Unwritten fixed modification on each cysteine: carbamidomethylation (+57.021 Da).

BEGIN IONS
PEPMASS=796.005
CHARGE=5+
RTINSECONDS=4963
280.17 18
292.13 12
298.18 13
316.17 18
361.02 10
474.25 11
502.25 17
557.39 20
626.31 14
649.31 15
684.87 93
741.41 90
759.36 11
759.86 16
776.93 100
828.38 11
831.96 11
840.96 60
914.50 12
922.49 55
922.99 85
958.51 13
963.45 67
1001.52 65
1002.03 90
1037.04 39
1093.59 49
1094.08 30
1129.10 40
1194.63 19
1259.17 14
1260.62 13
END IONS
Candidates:
  MIAWFGGAEPVTAEGAMALASAYQAIGQNPQATDLIRR 90%
Modified residues: none
Chemical formula: C175H275N49O53S2
Backbone bonds with an ion: 16 of 37
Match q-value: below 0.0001
Source protein: Soluble lytic murein transglycosylase SdpA (sdpA, A0A0H3C7P1)
Taxon: Caulobacter vibrioides
Neutral mass: 3974.989 Da
Peak identities: 557.39 = y4; 684.87 = y12(2+); 741.41 = y13(2+) +I; 776.93 = y14(2+) +A; 840.96 = y15(2+) +Q; 922.49 = y16(2+) +Y; 1001.52 = y18(2+) +SA; 1037.04 = y19(2+) +A; 1093.59 = y20(2+) +L; 1129.10 = y21(2+) +A; 1194.63 = y22(2+) +M; 316.17 = b3 +MIA; 502.25 = b4 +W; 649.31 = b5 +F; 963.45 = b9; 1260.62 = b12 +PVT; 831.96 = y15-H2O(2+); 474.25 = a4; 280.17 = internal-PVT-H2O; 292.13 = internal-YQ; 298.18 = internal-PVT; 626.31 = internal-PQATDL; 922.99 = y16(2+) M+1; 1002.03 = y18(2+) M+1

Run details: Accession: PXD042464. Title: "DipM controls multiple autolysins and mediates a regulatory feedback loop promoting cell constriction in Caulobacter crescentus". In terms of species, the sample is from Caulobacter vibrioides. Sample details: strain: NA1000 derivative; material: cells; extract: anti-FLAG co-immunoprecipitation after formaldehyde crosslinking. The peptides come from proteins digested with trypsin. Acquisition: HCD on Q Exactive Plus.